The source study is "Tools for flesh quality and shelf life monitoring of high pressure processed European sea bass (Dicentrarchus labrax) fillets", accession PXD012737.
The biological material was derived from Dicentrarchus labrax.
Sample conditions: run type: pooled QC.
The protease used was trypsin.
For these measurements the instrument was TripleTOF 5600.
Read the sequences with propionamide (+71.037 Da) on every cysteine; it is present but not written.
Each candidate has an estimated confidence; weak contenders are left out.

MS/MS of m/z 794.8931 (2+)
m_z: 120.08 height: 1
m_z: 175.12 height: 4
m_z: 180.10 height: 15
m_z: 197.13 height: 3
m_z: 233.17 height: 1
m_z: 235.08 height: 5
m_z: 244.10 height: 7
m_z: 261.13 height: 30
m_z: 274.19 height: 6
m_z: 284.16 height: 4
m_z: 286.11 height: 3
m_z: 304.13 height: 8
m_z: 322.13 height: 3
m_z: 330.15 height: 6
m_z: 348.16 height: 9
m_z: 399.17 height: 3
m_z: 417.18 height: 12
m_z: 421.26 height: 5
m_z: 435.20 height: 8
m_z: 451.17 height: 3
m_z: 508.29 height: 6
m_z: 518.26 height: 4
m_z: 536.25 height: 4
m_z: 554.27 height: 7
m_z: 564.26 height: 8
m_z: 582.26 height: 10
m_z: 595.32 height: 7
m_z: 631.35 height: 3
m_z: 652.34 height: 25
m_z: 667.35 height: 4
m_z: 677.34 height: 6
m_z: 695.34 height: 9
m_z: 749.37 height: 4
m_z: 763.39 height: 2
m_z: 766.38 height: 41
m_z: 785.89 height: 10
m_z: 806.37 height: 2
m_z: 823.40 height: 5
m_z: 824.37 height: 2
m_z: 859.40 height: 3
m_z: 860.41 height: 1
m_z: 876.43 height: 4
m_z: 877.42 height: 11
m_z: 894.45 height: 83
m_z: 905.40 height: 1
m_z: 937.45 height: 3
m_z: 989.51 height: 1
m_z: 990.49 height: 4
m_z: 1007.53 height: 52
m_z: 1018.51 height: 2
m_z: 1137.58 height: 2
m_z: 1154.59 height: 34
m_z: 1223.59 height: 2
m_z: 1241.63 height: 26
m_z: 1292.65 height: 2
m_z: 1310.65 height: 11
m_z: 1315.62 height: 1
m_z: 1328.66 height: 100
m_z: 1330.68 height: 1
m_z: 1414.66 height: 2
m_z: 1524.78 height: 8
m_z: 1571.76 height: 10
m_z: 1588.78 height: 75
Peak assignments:
175.12  y1 +R
274.19  y2 +V
421.26  y3 +F
508.29  y4 +S
595.32  y5 +S
652.34  y6 +G
766.38  y7 +N
894.45  y8 +Q
1007.53  y9 +I
1154.59  y10 +F
1241.63  y11 +S
1328.66  y12 +S
261.13  b2 +LM[Oxidation]
348.16  b3 +S
582.26  b5 +SF
695.34  b6 +I
823.40  b7 +Q
937.45  b8 +N
1315.62  b12
1414.66  b13 +V
749.37  y7-17
876.43  y8-18
877.42  y8-17
989.51  y9-18
990.49  y9-17
1137.58  y10-17
1310.65  y12-18
197.13  b2-64
284.16  b3-64
330.15  b3-18
417.18  b4-18
564.26  b5-18
677.34  b6-18
806.37  b7-17
554.27  a5
667.35  a6
785.89  p-18(2+)
1588.78  p
120.08  imm(F)
Rank 1: LM[Oxidation]SSFIQNGSSFVR
Estimated confidence: near certain
Alternatives: n/a
Molecular formula: C69H109N19O22S | Calculated monoisotopic mass: 1587.7715 Da | Explained intensity: 86% | Bond coverage: 12 of 13 | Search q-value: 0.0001 | Organism: Dicentrarchus labrax | Observed mass: 1587.772 Da | Order taken from the database: L1-M2